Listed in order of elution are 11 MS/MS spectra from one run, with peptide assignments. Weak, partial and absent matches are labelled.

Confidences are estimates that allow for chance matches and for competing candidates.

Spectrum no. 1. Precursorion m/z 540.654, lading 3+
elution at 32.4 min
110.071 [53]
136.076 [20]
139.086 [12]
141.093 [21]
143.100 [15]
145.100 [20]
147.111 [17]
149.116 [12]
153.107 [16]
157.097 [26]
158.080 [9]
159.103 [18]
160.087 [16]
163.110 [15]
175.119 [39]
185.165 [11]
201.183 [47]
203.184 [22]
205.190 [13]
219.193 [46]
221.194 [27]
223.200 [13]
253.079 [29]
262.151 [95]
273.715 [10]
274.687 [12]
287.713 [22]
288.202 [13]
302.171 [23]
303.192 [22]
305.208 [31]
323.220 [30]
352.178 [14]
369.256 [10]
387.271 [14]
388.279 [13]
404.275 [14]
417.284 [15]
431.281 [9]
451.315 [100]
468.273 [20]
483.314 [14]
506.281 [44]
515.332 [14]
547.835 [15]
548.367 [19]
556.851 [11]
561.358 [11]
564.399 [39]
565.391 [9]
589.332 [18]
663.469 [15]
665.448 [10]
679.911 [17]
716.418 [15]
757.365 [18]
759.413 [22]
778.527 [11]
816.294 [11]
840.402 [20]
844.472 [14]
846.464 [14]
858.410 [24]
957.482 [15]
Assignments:
451.32	y(1)
564.40	y(2)
858.41	b(5)
468.27	b(1)
136.08	immonium Y
840.40	b(5)-18
757.37	b(4)
957.48	b(6)
663.47	y(3)
Leading candidate: [iTRAQ8plex]-YSSDTVVIK[iTRAQ8plex]
Probability: 99%
Modified residues: an iTRAQ 8-plex tag on the N-terminus and an iTRAQ 8-plex tag on K9
Observed mass: 1618.940 Da
Order not shown by the fragments: S2-D4

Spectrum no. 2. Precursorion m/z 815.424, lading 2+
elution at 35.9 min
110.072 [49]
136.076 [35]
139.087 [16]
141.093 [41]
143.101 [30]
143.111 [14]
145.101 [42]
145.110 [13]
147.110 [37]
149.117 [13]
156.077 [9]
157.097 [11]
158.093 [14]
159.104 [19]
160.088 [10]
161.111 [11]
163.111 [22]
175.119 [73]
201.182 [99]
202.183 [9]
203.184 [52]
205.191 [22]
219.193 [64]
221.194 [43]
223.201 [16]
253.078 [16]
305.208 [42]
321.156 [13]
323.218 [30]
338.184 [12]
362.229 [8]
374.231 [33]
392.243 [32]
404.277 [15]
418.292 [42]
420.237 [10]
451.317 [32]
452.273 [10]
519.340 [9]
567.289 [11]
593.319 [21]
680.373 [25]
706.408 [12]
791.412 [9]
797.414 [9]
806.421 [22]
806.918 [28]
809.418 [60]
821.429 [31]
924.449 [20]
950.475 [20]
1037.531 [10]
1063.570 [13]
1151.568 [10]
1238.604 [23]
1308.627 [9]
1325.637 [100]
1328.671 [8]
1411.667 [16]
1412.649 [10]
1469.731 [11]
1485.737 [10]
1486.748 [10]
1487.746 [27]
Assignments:
175.12	y(1)
809.42	y(6)
136.08	immonium Y
392.24	b(1)
821.43	b(5)
806.92	p-17^2
680.37	y(5)
1238.60	y(10)
806.42	p-18^2
593.32	b(3)
924.45	y(7)
950.48	b(6)
158.09	y(1)-17
321.16	y(2)-17
1063.57	b(7)
338.18	y(2)
706.41	b(4)
567.29	y(4)
1151.57	y(9)
1037.53	y(8)
791.41	y(6)-18
Leading candidate: [iTRAQ8plex]-SSNIDELTQYR
Probability: 99%
Modified residues: an iTRAQ 8-plex tag on the N-terminus
Observed mass: 1628.833 Da
Order not shown by the fragments: T8-Q9

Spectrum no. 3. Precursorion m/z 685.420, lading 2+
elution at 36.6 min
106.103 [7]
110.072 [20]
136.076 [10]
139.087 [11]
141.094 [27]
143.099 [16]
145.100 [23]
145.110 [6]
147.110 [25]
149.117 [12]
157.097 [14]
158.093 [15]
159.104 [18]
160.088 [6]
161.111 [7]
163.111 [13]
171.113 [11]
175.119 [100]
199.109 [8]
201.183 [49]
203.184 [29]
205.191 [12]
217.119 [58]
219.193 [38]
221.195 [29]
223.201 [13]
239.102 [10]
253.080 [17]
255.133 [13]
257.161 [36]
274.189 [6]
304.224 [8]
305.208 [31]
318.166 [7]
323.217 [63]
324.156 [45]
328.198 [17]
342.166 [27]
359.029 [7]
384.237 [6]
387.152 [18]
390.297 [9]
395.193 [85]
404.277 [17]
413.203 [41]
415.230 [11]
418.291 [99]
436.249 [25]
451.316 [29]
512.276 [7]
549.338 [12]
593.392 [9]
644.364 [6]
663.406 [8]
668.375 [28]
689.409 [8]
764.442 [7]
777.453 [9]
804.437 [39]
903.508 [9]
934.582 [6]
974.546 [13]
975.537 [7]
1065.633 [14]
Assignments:
451.32	y(1)
436.25	b(1)
549.34	b(2)
593.39	y(3)
777.45	b(4)
934.58	y(6)
Leading candidate: [iTRAQ8plex]-MLVEAAK[iTRAQ8plex]
Probability: 40%
Runners-up: something else (60%)
Observed mass: 1368.825 Da

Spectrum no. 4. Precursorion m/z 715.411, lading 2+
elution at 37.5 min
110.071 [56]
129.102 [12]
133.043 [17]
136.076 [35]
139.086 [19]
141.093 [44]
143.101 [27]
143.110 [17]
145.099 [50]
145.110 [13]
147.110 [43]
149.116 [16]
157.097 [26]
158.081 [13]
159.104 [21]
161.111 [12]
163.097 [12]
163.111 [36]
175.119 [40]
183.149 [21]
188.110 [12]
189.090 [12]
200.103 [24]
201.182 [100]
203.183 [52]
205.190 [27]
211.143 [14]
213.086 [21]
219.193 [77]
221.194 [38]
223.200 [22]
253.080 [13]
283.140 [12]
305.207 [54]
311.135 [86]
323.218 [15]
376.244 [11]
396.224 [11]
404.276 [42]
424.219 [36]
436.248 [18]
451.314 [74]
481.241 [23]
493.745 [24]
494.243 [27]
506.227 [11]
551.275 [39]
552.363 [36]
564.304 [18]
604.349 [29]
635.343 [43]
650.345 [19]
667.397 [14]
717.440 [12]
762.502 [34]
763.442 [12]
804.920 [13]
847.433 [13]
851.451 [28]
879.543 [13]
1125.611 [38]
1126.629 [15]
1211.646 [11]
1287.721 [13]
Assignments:
451.31	y(1)
551.28	b(2)
650.35	b(3)
436.25	b(1)
667.40	y(3)
879.54	y(5)
763.44	b(4)
Leading candidate: [iTRAQ8plex]-MDVLSEK[iTRAQ8plex]
Probability: 90%
Modified residues: an iTRAQ 8-plex tag on the N-terminus and an iTRAQ 8-plex tag on K7
Observed mass: 1428.807 Da
Order not shown by the fragments: S5-E6

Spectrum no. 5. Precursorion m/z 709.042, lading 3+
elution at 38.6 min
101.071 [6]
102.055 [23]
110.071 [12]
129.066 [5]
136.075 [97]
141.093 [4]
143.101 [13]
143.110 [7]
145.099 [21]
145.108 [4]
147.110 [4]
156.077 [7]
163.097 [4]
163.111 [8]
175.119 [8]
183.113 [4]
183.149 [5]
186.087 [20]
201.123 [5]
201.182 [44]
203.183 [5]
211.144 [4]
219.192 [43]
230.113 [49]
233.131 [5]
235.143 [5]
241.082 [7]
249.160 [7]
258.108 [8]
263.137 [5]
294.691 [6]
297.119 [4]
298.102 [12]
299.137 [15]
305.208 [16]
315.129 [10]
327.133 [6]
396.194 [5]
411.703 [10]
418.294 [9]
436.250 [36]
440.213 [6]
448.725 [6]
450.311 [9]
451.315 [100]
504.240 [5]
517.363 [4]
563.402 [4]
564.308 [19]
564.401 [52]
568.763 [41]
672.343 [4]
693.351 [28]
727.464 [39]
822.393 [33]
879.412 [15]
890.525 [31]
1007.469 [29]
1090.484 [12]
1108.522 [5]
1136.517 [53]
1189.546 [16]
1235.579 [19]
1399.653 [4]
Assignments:
451.32	y(1)
136.08	immonium Y
1136.52	b(7)
564.40	y(2)
230.11	int. QE-28
727.46	y(3)
436.25	b(1)
822.39	b(4)
890.53	y(4)
1007.47	b(6)
693.35	b(3)
102.06	immonium E
186.09	int. GQ
564.31	b(2)
1235.58	b(8)
879.41	b(5)
299.14	int. YY-28
315.13	int. EGQ
258.11	int. QE
440.21	int. YYI
327.13	int. YY
101.07	immonium Q
263.14	int. VY
1108.52	a(7)
235.14	int. VY-28
297.12	int. EGQ-18
Leading candidate: [iTRAQ8plex]-MQEEGQEVYYIK[iTRAQ8plex]
Probability: 99%
Modified residues: an iTRAQ 8-plex tag on the N-terminus and an iTRAQ 8-plex tag on K12
Observed mass: 2124.104 Da
Order not shown by the fragments: none

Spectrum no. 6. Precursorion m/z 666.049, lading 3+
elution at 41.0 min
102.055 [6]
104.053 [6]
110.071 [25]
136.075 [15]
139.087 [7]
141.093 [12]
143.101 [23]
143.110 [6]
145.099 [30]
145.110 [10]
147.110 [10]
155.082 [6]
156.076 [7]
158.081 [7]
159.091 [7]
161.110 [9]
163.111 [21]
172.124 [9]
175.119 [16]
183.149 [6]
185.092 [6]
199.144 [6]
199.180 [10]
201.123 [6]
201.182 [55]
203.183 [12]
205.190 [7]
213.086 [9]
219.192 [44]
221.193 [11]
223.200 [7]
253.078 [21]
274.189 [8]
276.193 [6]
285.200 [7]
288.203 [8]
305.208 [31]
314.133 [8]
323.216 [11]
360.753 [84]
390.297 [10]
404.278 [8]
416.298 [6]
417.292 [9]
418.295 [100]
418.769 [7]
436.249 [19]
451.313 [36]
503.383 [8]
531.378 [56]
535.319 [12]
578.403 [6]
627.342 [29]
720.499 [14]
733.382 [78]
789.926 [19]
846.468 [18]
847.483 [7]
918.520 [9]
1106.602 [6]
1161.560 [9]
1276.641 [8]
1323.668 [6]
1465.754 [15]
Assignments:
418.30	b(1)
360.75	y(3)^2
733.38	y(10)^2
531.38	b(2)
451.31	y(1)
627.34	y(8)^2
789.93	y(11)^2
1465.75	y(10)
720.50	y(3)
390.30	a(1)
213.09	int. PD
503.38	a(2)
314.13	int. PDT
1276.64	b(9)
104.05	immonium M
185.09	int. PD-28
Leading candidate: [iTRAQ8plex]-LIPDTMADDIRK[iTRAQ8plex]
Probability: 90%
Modified residues: an iTRAQ 8-plex tag on the N-terminus and an iTRAQ 8-plex tag on K12
Observed mass: 1995.125 Da
Order not shown by the fragments: P3-D4, T5-D9, I10-R11

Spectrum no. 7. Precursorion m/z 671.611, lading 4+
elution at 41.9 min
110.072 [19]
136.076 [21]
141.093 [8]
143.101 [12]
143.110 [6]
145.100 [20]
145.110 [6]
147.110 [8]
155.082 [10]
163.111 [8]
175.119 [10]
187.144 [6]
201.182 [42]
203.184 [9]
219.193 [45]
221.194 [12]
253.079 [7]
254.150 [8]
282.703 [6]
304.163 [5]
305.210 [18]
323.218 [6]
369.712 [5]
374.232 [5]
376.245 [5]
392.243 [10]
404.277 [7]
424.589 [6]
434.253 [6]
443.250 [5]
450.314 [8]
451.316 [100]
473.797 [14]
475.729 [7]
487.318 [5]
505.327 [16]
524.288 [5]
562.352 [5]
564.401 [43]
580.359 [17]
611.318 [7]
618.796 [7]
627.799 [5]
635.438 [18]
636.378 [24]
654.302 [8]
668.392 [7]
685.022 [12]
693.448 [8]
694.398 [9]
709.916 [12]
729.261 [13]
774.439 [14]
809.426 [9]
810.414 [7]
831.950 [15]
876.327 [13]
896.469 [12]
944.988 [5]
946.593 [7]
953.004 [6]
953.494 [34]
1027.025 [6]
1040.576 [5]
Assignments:
451.32	y(1)
305.21	cleaved tag
580.36	y(2)
473.80	y(6)^2
693.45	y(3)
946.59	y(6)
434.25	b(1)
562.35	y(2)-18
Leading candidate: [iTRAQ8plex]-EMSSATGATGGAIAPMPGVIEK[iTRAQ8plex]
Probability: 60%
Runners-up: something else (40%)
Observed mass: 2682.415 Da

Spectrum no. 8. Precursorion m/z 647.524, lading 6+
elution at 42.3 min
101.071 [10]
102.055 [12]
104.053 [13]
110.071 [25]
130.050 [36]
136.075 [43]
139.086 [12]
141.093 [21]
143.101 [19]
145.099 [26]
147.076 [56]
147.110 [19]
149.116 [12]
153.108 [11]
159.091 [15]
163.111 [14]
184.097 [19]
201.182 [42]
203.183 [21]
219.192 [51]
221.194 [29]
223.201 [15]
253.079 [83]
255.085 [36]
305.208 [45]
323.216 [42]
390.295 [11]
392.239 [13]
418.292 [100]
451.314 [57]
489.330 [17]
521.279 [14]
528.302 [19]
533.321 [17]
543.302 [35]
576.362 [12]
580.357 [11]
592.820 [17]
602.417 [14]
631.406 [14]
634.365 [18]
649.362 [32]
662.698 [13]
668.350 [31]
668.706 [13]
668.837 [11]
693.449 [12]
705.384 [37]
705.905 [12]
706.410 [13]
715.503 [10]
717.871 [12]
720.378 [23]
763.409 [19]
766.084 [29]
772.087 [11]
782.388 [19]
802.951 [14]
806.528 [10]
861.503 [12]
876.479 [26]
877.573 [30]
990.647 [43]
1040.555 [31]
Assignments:
418.29	b(1)
451.31	y(1)
136.08	immonium Y
649.36	y(8)^2
110.07	immonium H
720.38	b(13)^3
528.30	y(6)^2
782.39	b(11)^2
592.82	y(7)^2
533.32	b(2)
631.41	int. K[iTRAQ8plex]PT
706.41	y(9)^2 M+1
104.05	immonium M
392.24	b(4)^2
705.91	y(9)^2
861.50	y(12)^2
102.06	immonium E
717.87	b(10)^2
390.30	a(1)
101.07	immonium Q
Leading candidate: [iTRAQ8plex]-LDLHHQDDGVEYK[iTRAQ8plex]PTLIIEYRPGMK[iTRAQ8plex]
Probability: 90%
Modified residues: an iTRAQ 8-plex tag on the N-terminus, an iTRAQ 8-plex tag on K13 and an iTRAQ 8-plex tag on K25
Observed mass: 3879.100 Da
Order not shown by the fragments: L3-H4, H5-V10, Y12-K13, P14-L16, Y20-M24

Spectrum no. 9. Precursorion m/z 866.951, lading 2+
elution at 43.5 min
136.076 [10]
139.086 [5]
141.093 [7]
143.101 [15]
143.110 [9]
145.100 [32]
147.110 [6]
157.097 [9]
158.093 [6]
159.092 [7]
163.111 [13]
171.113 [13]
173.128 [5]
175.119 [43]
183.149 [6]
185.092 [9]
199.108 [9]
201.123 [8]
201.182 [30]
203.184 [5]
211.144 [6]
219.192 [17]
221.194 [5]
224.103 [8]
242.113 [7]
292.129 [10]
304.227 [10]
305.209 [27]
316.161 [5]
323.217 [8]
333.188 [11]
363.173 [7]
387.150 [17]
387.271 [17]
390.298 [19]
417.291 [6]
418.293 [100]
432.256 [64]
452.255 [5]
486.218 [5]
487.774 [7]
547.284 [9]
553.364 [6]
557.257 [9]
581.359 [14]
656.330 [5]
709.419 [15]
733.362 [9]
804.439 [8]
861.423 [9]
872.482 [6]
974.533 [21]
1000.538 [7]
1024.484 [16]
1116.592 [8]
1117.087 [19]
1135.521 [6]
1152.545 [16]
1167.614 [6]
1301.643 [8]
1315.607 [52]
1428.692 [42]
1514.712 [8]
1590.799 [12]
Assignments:
418.29	b(1)
432.26	y(4)
1315.61	y(10)
175.12	y(1)
390.30	a(1)
1024.48	y(8)
1152.55	y(9)
709.42	b(3)
581.36	b(2)
333.19	y(3)
292.13	int. YQ
136.08	immonium Y
733.36	y(6)
547.28	y(5)
861.42	y(7)
1301.64	b(7)
1000.54	b(5)
159.09	immonium W
158.09	y(1)-17
872.48	b(4)
1135.52	y(9)-17
553.36	a(2)
316.16	y(3)-17
Leading candidate: [iTRAQ8plex]-IYQYQWDVSAR
Probability: 99%
Modified residues: an iTRAQ 8-plex tag on the N-terminus
Observed mass: 1731.887 Da
Order not shown by the fragments: S9-A10

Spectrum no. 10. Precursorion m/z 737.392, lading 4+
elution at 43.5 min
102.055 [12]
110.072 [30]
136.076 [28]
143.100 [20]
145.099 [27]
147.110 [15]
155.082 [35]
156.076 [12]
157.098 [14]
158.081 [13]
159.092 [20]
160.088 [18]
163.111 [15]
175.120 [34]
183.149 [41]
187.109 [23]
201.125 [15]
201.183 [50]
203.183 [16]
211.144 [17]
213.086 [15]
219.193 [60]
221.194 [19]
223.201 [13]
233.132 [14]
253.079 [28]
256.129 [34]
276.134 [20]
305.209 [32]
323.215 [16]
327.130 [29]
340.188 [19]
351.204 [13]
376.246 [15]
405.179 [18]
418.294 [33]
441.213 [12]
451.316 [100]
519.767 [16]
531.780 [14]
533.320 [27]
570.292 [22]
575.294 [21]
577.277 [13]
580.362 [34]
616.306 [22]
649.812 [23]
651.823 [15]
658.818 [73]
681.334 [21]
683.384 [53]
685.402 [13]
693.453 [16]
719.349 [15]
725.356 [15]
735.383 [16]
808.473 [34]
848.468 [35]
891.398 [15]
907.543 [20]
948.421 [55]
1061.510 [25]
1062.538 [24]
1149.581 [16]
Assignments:
451.32	y(1)
808.47	y(4)
580.36	y(2)
110.07	immonium H
327.13	int. PDN
1061.51	b(18)-17^2
1062.54	b(7)
681.33	b(10)^2
575.29	b(8)^2
907.54	y(5)
340.19	int. PIE
1149.58	b(8)
693.45	y(3)
531.78	b(7)^2
685.40	b(4)
102.06	immonium E
Leading candidate: [iTRAQ8plex]-GHSVTFESPDNPAGPIEVDLEK[iTRAQ8plex]
Probability: 90%
Modified residues: an iTRAQ 8-plex tag on the N-terminus and an iTRAQ 8-plex tag on K22
Observed mass: 2945.539 Da
Order not shown by the fragments: G1-V4, T5-E7, P9-D10, N11-E17

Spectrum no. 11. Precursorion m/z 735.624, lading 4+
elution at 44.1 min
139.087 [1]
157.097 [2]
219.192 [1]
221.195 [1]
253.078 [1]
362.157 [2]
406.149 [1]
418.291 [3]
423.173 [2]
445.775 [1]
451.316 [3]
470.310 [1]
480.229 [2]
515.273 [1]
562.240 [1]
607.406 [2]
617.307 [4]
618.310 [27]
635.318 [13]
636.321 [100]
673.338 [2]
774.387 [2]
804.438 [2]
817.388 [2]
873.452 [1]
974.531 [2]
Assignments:
451.32	y(1)
607.41	y(3)
817.39	b(12)^2
445.78	y(5)^2
Leading candidate: [iTRAQ8plex]-ESISHNMQSSLDEATDPWGVK[iTRAQ8plex]
Probability: 60%
Runners-up: something else (40%)
Observed mass: 2938.467 Da

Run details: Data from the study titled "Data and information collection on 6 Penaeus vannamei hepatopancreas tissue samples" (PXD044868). The sample is from Penaeus vannamei. Experimental condition: material: hepatopancreas; treatment: white spot syndrome virus infection; time: 12 h post infection. The sample was digested using trypsin. Instrument = Q Exactive HF.